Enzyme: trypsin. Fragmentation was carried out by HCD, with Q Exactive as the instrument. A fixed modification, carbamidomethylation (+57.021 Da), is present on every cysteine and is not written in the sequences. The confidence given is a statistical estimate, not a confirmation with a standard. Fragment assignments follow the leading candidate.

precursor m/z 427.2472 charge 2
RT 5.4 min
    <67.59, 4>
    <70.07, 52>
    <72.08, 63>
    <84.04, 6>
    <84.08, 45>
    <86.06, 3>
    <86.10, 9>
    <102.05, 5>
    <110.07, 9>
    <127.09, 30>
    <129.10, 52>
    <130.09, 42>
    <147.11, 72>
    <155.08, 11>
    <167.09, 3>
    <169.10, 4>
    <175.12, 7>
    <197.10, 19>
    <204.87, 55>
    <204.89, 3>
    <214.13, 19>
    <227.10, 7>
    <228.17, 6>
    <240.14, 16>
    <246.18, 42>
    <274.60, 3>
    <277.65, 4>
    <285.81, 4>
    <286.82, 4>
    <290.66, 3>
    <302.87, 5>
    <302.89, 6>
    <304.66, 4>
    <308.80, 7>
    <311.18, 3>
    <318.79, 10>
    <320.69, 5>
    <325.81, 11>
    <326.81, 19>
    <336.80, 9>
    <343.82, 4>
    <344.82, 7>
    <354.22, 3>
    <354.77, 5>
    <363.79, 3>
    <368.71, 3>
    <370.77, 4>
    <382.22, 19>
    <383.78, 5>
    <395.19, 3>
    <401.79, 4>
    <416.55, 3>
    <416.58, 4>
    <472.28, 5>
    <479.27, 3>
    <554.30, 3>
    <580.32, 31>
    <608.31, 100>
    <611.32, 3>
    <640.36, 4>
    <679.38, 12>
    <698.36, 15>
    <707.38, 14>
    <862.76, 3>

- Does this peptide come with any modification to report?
  The answer is no.

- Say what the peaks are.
  147.11  y(1)
246.18  y(2)
472.28  y(4)
640.36  y(6)
320.69  y(6)^2
214.13  b(2)
311.18  b(3)
382.22  b(4)
479.27  b(5)
240.14  b(5)^2
608.31  b(6)
304.66  b(6)^2
707.38  b(7)
129.10  y(1)-H2O
130.09  y(1)-NH3
228.17  y(2)-H2O
197.10  b(2)-NH3
354.22  a(4)
580.32  a(6)
679.38  a(7)
169.10  internal PA
227.10  internal PE
395.19  internal PAPE
70.07  immonium P
72.08  immonium V
84.04  immonium E-H2O
84.08  immonium K-NH3
102.05  immonium E

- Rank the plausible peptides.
  GRPAPEVK (confidence 0.99)